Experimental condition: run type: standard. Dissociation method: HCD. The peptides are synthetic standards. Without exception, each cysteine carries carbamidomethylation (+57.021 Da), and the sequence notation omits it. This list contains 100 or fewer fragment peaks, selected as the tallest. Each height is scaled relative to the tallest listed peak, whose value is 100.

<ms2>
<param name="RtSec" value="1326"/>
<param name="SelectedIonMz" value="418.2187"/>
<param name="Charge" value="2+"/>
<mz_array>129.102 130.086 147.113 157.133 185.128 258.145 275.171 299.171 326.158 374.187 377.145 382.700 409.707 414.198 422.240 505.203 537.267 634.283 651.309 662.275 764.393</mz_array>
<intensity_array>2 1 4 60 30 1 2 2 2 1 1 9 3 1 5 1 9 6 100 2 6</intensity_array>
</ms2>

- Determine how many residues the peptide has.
  7 amino acid residues.

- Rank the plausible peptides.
  ALNDFQK
Estimated confidence: 0.99

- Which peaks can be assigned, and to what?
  [(129.10, "y1-H2O"), (130.09, "y1-NH3"), (147.11, "y1"), (157.13, "a2"), (185.13, "b2"), (258.15, "y2-NH3"), (275.17, "y2"), (299.17, "b3"), (326.16, "y5^2+"), (374.19, "y6-NH3^2+"), (377.15, "internal NDF"), (382.70, "y6^2+"), (409.71, "p-NH3^2+"), (414.20, "b4"), (422.24, "y3"), (505.20, "internal NDFQ"), (537.27, "y4"), (634.28, "y5-NH3"), (651.31, "y5"), (764.39, "y6")]

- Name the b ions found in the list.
  b2, b3 and b4.